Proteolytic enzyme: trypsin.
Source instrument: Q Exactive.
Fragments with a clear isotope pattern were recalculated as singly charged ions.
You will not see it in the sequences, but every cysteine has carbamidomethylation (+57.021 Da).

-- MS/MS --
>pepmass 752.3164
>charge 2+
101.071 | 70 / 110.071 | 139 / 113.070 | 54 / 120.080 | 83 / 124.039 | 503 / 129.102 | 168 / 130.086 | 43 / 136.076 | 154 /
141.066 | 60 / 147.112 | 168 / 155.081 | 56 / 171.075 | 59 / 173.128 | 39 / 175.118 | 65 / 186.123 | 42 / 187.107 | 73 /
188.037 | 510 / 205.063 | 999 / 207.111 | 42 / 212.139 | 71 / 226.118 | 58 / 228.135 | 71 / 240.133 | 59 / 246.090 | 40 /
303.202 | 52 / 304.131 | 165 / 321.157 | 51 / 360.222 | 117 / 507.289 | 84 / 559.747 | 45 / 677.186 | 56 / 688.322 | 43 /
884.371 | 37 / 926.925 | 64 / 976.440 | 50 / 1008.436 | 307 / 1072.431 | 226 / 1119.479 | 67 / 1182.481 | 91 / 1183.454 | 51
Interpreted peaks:
147.11	y1+ +K
303.20	y3+ +GV
360.22	y4+ +G
507.29	y5+ +F
884.37	y8+ +DDM(+15.99)
1072.43	y10+ +GM
205.06	b2+ +GM(+15.99)
304.13	b3+ +V
129.10	y1-H2O+
130.09	y1-NH3+
1008.44	y10-CH4SO+
1182.48	y11-H2O+
1183.45	y11-NH3+
141.07	b2-CH4SO+
240.13	b3-CH4SO+
228.14	internal-VQ
101.07	imm(Q)
120.08	imm(F)
Rank 1: GM(+15.99)VQGMDDM(+15.99)FGGVK
Assignment confidence: 60%
Also possible: GM(+15.99)VQGM(+15.99)DDMFGGVK 40%
Measured neutral mass: 1502.618 Da